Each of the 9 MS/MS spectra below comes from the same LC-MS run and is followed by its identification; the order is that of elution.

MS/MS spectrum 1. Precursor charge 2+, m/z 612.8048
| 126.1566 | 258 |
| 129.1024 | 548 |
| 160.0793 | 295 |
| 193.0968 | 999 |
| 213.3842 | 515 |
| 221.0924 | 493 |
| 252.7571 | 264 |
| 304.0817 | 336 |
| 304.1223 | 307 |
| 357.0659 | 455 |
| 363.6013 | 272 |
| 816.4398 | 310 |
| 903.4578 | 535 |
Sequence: GYTSFGKEHAK
Confidence: 90%
Formula: C55H81N15O17
Annotation: 816.4398 -> y7, 903.4578 -> y8, 221.0924 -> b2, 129.1024 -> y1-H2O, 193.0968 -> a2

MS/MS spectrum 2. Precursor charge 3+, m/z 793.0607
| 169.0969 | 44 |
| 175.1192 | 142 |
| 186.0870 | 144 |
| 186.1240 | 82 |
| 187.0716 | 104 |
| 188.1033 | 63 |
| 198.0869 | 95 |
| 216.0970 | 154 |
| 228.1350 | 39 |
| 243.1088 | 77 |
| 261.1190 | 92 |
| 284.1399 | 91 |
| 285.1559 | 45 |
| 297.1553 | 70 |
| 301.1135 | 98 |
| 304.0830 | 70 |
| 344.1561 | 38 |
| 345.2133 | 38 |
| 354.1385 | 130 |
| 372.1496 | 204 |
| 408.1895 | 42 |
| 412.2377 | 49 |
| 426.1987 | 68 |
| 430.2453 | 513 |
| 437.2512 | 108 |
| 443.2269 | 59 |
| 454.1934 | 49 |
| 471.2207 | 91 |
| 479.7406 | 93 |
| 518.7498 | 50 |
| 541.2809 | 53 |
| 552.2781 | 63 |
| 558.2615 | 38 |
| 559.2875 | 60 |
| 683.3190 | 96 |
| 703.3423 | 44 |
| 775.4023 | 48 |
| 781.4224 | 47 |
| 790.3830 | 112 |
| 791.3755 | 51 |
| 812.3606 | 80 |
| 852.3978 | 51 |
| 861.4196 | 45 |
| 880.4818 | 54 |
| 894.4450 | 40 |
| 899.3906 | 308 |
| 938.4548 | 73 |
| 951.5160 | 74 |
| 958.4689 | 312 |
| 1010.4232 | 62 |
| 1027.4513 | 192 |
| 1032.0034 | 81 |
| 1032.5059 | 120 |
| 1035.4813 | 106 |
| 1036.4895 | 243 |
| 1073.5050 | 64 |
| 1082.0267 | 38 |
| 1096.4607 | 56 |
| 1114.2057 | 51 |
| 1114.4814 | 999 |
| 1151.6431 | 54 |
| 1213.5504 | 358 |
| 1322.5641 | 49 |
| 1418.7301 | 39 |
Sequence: NTVSTSGYSSNQSLAVQSSFGKK
Confidence: 90%
Formula: C100H161N29O38
Annotation: 781.4224 -> y7, 880.4818 -> y8, 951.5160 -> y9, 1151.6431 -> y11, 894.4450 -> y17²⁺, 1032.0034 -> y20²⁺, 216.0970 -> b2, 775.4023 -> y15-H2O²⁺, 198.0869 -> b2-H2O, 297.1553 -> b3-H2O, 188.1033 -> a2, 1032.5059 -> y20²⁺ isotope
Looks chimeric with: ADGQVSQSEMDYVR (2+, m/z 792.85): 175.1192 -> y1, 187.0716 -> b2, 372.1496 -> b4, 437.2512 -> y3, 471.2207 -> b5, 552.2781 -> y4, 683.3190 -> y5, 812.3606 -> y6, 899.3906 -> y7, 1027.4513 -> y8, 1114.4814 -> y9, 1213.5504 -> y10

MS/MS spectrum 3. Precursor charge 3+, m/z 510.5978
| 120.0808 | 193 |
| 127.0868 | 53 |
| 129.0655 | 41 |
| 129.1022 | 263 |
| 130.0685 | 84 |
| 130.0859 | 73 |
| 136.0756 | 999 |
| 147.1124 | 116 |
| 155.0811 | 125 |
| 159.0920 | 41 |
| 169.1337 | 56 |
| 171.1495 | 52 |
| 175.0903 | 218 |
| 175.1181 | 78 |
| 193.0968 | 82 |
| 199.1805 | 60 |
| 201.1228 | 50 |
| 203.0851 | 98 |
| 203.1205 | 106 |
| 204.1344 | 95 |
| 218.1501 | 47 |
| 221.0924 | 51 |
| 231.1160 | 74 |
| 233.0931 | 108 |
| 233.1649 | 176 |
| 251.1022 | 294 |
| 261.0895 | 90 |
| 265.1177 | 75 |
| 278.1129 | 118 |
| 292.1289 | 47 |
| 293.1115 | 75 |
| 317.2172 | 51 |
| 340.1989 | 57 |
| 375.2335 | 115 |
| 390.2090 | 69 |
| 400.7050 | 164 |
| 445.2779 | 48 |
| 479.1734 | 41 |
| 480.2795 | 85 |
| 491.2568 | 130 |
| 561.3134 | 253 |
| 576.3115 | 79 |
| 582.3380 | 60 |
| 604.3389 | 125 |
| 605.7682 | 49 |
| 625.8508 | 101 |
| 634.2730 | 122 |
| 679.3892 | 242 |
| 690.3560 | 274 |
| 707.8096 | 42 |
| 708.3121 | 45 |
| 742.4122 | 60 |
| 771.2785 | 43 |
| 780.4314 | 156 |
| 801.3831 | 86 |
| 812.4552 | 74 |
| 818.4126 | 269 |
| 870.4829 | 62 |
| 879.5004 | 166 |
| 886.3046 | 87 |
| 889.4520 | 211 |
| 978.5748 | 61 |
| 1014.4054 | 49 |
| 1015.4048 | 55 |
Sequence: AGYEMVVTPHIGQK
Confidence: 99%
Formula: C68H108N18O20S
Annotation: 147.1124 -> y1, 445.2779 -> y4, 582.3380 -> y5, 679.3892 -> y6, 340.1989 -> y6²⁺, 780.4314 -> y7, 879.5004 -> y8, 978.5748 -> y9, 129.0655 -> b2, 292.1289 -> b3, 129.1022 -> y1-H2O, 130.0859 -> y1-NH3, 136.0756 -> Imm-Y
Looks chimeric with: MAQEWSLR (2+, m/z 510.75): 175.1181 -> y1, 203.0851 -> b2, 375.2335 -> y3, 561.3134 -> y4, 690.3560 -> y5, 818.4126 -> y6, 889.4520 -> y7

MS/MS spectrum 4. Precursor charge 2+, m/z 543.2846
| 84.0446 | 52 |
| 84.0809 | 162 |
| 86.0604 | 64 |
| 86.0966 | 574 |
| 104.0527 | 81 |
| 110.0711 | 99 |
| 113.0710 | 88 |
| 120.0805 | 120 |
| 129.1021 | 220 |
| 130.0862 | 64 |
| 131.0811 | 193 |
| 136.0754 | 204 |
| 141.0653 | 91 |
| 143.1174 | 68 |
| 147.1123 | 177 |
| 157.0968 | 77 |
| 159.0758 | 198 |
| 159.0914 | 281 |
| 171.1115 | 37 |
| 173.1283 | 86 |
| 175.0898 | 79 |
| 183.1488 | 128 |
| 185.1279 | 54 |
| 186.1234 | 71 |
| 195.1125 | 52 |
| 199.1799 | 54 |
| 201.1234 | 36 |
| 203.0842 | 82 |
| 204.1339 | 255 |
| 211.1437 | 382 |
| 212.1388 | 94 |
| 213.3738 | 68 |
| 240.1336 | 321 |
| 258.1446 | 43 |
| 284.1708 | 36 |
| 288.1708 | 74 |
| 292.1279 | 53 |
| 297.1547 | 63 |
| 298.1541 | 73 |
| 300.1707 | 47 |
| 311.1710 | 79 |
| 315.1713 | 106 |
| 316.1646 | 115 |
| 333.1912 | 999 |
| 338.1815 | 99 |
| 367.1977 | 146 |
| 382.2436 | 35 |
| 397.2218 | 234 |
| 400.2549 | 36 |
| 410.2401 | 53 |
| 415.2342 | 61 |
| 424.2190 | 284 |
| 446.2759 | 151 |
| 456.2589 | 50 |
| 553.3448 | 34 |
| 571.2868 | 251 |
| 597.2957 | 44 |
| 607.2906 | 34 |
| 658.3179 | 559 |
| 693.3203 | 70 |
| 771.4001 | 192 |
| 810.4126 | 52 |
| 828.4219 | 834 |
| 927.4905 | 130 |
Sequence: GTVGLSFGYGK
Confidence: 99%
Formula: C50H76N12O15
Annotation: 147.1123 -> y1, 204.1339 -> y2, 367.1977 -> y3, 424.2190 -> y4, 571.2868 -> y5, 658.3179 -> y6, 771.4001 -> y7, 828.4219 -> y8, 927.4905 -> y9, 159.0758 -> b2, 258.1446 -> b3, 129.1021 -> y1-H2O, 130.0862 -> y1-NH3, 186.1234 -> y2-H2O, 810.4126 -> y8-H2O, 141.0653 -> b2-H2O, 240.1336 -> b3-H2O, 297.1547 -> b4-H2O, 410.2401 -> b5-H2O, 131.0811 -> a2, 143.1174 -> internal GL-CO, 157.0968 -> internal VG, 171.1115 -> internal GL, 173.1283 -> internal TV-CO, 201.1234 -> internal TV, 292.1279 -> internal SFG, 84.0809 -> Imm-K-NH3, 86.0966 -> Imm-L/I, 120.0805 -> Imm-F, 136.0754 -> Imm-Y

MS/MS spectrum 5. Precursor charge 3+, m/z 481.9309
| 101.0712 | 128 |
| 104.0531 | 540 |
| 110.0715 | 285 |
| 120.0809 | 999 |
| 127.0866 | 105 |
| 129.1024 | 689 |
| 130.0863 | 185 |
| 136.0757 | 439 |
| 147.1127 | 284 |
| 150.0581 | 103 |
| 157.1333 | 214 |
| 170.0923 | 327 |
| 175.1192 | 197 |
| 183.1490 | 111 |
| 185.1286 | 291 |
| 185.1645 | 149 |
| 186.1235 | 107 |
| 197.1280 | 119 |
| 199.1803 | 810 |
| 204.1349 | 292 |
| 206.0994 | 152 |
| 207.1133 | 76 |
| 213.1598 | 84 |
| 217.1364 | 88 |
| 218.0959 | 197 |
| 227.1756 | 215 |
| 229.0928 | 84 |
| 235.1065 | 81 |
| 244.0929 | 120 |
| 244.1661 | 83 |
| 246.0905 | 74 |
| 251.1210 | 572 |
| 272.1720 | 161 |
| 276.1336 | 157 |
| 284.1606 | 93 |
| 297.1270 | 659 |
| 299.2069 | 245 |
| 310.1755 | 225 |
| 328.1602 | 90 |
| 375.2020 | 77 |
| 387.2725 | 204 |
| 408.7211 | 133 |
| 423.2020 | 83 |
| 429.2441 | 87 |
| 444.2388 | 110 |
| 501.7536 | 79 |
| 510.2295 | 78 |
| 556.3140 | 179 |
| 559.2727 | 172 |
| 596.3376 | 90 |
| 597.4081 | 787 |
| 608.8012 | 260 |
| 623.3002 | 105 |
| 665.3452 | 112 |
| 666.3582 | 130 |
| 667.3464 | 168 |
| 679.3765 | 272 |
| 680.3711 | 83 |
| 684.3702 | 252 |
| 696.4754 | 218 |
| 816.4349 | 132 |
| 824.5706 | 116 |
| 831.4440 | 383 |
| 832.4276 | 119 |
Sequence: NMGDAMKVPIIVR
Confidence: 90%
Close rivals: LLVDDAHGFGTLGK isolated at M+1 [5%]
Another sequence also explains some of the peaks.
Formula: C62H110N18O17S2
Annotation (top candidate): 175.1192 -> y1, 387.2725 -> y3, 597.4081 -> y5, 299.2069 -> y5²⁺, 696.4754 -> y6, 824.5706 -> y7, 246.0905 -> b2, 218.0959 -> a2, 104.0531 -> Imm-M

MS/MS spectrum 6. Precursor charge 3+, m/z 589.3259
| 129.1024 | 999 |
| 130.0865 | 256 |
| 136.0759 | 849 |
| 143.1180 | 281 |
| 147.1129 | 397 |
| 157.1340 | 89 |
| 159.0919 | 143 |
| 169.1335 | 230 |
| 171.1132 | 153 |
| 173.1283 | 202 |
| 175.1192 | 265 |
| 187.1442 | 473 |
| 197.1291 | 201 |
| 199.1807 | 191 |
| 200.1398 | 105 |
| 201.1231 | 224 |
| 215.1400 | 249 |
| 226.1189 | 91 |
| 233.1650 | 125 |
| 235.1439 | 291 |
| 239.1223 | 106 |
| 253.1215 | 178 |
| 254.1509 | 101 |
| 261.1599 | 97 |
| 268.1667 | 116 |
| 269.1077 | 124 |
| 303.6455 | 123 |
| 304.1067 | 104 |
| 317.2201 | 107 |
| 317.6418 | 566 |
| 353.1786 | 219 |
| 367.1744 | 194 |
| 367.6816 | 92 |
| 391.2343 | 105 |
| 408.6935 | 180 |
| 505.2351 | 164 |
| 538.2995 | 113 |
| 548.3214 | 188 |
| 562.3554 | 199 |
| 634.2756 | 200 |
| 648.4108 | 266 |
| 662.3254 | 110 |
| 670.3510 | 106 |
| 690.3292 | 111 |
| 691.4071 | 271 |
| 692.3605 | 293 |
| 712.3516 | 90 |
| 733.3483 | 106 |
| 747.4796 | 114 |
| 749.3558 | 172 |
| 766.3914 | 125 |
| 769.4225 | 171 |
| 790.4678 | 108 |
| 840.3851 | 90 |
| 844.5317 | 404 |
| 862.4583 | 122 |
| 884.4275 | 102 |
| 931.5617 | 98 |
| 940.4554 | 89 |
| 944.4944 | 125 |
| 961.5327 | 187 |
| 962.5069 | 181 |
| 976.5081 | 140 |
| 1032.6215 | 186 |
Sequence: KSLESFLGNVESSLKK
Confidence: 90%
Formula: C78H132N20O26
Annotation: 147.1129 -> y1, 562.3554 -> y5, 691.4071 -> y6, 790.4678 -> y7, 961.5327 -> y9, 692.3605 -> b6, 862.4583 -> b8, 976.5081 -> b9, 538.2995 -> b10²⁺, 129.1024 -> y1-H2O, 130.0865 -> y1-NH3, 944.4944 -> y9-NH3
Looks chimeric with: HMVHEVTSPVAFLGIK (3+, m/z 588.99): 269.1077 -> b2, 317.2201 -> y3, 505.2351 -> b4, 634.2756 -> b5, 648.4108 -> y6, 733.3483 -> b6, 747.4796 -> y7, 844.5317 -> y8, 931.5617 -> y9

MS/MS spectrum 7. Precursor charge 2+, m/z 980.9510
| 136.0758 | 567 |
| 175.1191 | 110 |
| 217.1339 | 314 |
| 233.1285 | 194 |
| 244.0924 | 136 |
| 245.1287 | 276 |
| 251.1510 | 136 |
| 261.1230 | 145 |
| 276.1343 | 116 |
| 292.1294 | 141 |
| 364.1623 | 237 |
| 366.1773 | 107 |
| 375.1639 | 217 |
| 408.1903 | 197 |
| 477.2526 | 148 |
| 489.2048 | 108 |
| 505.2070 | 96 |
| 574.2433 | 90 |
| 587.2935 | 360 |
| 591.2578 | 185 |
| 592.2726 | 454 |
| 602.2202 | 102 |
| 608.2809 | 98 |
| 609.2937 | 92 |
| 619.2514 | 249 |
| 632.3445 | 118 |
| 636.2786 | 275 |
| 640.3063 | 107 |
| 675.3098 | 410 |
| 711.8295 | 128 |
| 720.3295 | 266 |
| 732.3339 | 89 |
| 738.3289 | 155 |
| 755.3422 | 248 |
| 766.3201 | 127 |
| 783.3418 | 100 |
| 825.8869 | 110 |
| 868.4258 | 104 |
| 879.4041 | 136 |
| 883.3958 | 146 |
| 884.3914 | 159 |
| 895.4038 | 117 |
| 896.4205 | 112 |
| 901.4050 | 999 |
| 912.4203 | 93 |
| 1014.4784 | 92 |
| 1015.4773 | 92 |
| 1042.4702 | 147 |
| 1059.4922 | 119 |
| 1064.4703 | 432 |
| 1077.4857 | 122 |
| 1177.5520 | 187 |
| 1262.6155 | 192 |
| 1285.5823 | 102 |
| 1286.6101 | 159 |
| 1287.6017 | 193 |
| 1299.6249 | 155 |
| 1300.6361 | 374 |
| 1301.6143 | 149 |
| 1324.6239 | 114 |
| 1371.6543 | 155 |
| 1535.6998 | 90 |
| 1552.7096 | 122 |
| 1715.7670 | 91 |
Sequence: FPYNNFLYPEHLDEY
Confidence: 90%
Formula: C95H121N19O27
Annotation: 720.3295 -> y11²⁺, 245.1287 -> b2, 408.1903 -> b3, 636.2786 -> b5, 783.3418 -> b6, 896.4205 -> b7, 1059.4922 -> b8, 1285.5823 -> b10, 711.8295 -> b11²⁺, 825.8869 -> b13²⁺, 884.3914 -> y7-H2O, 1535.6998 -> y12-H2O, 505.2070 -> b4-NH3, 619.2514 -> b5-NH3, 766.3201 -> b6-NH3, 879.4041 -> b7-NH3, 1042.4702 -> b8-NH3, 217.1339 -> a2, 608.2809 -> a5, 364.1623 -> internal PEH, 366.1773 -> internal HLD, 375.1639 -> internal PYN, 592.2726 -> internal PEHLD, 136.0758 -> Imm-Y

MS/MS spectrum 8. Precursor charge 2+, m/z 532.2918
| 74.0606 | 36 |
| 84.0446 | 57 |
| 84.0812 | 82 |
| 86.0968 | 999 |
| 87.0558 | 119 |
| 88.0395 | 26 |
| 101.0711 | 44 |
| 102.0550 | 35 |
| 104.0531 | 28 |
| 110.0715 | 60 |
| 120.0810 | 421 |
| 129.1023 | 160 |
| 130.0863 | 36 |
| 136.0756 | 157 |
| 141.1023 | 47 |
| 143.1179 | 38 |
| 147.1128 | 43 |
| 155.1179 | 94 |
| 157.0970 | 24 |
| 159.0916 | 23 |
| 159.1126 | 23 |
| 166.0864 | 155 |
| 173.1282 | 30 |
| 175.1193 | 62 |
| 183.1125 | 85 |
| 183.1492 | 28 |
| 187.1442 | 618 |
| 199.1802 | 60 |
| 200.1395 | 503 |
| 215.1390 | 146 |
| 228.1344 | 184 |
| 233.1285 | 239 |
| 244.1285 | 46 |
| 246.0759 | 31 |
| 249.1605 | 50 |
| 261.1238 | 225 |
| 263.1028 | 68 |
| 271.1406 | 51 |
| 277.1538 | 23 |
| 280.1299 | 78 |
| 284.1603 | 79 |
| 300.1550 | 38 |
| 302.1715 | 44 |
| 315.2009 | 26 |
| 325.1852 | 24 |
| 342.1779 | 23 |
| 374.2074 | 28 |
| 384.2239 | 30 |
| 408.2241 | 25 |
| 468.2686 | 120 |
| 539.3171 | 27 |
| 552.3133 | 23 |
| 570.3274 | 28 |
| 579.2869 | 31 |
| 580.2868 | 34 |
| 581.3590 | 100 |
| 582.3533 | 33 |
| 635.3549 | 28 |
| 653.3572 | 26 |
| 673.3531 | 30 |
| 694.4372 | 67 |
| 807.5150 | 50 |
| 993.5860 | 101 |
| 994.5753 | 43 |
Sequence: TISVGVNLNF
Confidence: 90%
Formula: C48H78N12O15
Source protein: TonB-linked outer membrane protein, SusC/RagA family (SAMN05192540_0482, A0A1H4JNK1)
Protein positions: 1008-1017
Annotation: 166.0864 -> y1, 280.1299 -> y2, 215.1390 -> b2, 302.1715 -> b3, 263.1028 -> y2-NH3, 284.1603 -> b3-H2O, 539.3171 -> b6-H2O, 653.3572 -> b7-H2O, 74.0606 -> a1, 187.1442 -> a2, 129.1023 -> internal VG-CO, 157.0970 -> internal VG, 244.1285 -> internal SVG, 271.1406 -> internal GVN, 342.1779 -> internal NLN, 384.2239 -> internal GVNL, 86.0968 -> Imm-L/I, 87.0558 -> Imm-N, 120.0810 -> Imm-F
Looks chimeric with: NIPYIGELLLGHVR (3+, m/z 531.98): 175.1193 -> y1, 228.1344 -> b2, 325.1852 -> b3, 468.2686 -> y4, 694.4372 -> y6, 807.5150 -> y7, 993.5860 -> y9

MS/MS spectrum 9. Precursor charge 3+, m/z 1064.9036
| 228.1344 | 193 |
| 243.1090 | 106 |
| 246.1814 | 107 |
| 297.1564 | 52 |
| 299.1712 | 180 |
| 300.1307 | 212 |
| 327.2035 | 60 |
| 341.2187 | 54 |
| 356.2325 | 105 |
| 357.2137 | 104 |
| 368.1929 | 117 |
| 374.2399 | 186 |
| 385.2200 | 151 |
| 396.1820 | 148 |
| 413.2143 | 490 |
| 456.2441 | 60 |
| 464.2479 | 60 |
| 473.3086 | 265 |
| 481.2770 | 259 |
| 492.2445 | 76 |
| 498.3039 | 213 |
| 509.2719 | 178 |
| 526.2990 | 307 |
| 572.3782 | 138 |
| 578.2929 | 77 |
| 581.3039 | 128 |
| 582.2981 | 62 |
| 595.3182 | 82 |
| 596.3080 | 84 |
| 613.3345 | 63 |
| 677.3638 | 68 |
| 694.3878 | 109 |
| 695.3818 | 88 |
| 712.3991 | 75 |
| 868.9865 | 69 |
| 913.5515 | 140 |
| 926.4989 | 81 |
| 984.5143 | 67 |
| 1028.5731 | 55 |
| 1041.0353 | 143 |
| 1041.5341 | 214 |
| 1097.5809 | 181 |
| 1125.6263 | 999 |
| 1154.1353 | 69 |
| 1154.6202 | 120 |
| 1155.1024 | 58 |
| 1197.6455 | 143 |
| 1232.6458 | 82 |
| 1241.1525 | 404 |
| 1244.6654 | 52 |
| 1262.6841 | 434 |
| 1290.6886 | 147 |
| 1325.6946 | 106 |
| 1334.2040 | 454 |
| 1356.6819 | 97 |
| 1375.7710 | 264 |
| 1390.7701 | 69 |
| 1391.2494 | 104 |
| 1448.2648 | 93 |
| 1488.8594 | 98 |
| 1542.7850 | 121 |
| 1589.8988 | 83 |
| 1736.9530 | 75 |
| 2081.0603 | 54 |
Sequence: IGQNISVSSLLNDDFTILHPDNQVVVQVK
Confidence: 99%
Formula: C141H230N38O46
Annotation: 246.1814 -> y2, 374.2399 -> y3, 473.3086 -> y4, 572.3782 -> y5, 913.5515 -> y8, 1028.5731 -> y9, 1125.6263 -> y10, 1262.6841 -> y11, 1375.7710 -> y12, 1488.8594 -> y13, 1589.8988 -> y14, 868.9865 -> y15²⁺, 926.4989 -> y16²⁺, 2081.0603 -> y18, 1041.0353 -> y18²⁺, 1097.5809 -> y19²⁺, 1197.6455 -> y21²⁺, 1241.1525 -> y22²⁺, 1290.6886 -> y23²⁺, 1334.2040 -> y24²⁺, 299.1712 -> b3, 413.2143 -> b4, 526.2990 -> b5, 613.3345 -> b6, 712.3991 -> b7, 356.2325 -> y3-H2O, 357.2137 -> y3-NH3, 1244.6654 -> y11-H2O, 1232.6458 -> y22-NH3²⁺, 1325.6946 -> y24-NH3²⁺, 509.2719 -> b5-NH3, 595.3182 -> b6-H2O, 596.3080 -> b6-NH3, 694.3878 -> b7-H2O, 385.2200 -> a4, 498.3039 -> a5, 228.1344 -> internal NI, 243.1090 -> internal QN, 300.1307 -> internal GQN, 327.2035 -> internal QVV, 341.2187 -> internal LLN, 456.2441 -> internal LLND, 1041.5341 -> y18²⁺ isotope

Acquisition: Sample species: Maribacter sp. MAR_2009_72. Experimental condition: strain: MAR_2009_72 (DSM 29384); material: cells; medium: HaHa_100V with 0.3 g/L casamino acids; treatment: galactose; dose: 2 g/L; time: harvest at OD600 0.25. Proteins were cut into peptides with trypsin. How were the spectra acquired? On Q Exactive HF, using HCD.